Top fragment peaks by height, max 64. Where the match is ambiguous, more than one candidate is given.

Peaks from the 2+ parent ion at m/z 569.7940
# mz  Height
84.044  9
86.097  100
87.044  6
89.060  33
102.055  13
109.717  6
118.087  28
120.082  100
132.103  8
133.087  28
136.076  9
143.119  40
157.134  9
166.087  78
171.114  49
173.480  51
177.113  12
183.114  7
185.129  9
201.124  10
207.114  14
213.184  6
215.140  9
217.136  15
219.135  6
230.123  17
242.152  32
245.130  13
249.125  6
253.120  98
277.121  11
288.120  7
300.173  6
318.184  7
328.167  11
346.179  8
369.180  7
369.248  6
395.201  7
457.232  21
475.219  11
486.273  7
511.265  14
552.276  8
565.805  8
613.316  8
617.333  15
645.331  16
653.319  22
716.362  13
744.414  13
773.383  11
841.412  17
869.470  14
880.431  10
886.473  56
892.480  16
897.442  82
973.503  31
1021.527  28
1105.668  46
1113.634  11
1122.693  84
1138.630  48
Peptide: GLAPFTEGISF
Confidence: high, 99%
Elemental formula: C54H79N11O16; Explained intensity: 58%; Cleavages seen: 7 of 10; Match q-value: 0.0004; From protein: Apolipoprotein L2 (APOL2, Q9BQE5); Precursor neutral mass: 1137.573 Da
Matched peaks:
166.09,y1
253.12,y2
653.32,y6
897.44,y8
171.11,b2
242.15,b3
486.27,b5
716.36,b7
773.38,b8
886.47,b9
973.50,b10
143.12,a2
157.13,int(LA-CO)
183.11,int(IS-H2O)
185.13,int(LA)
201.12,int(IS)
217.14,int(PF-CO)
245.13,int(PF)
249.13,int(FT)
288.12,int(TEG)
328.17,int(PFT-H2O)
346.18,int(PFT)
475.22,int(PFTE)
645.33,int(PFTEGI)
84.04,Imm-E-H2O
86.10,Imm-L/I
102.06,Imm-E
120.08,Imm-F

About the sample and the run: Biological source: Homo sapiens. Peptides analyzed as is, no protease digest. Instrument used: Orbitrap Fusion.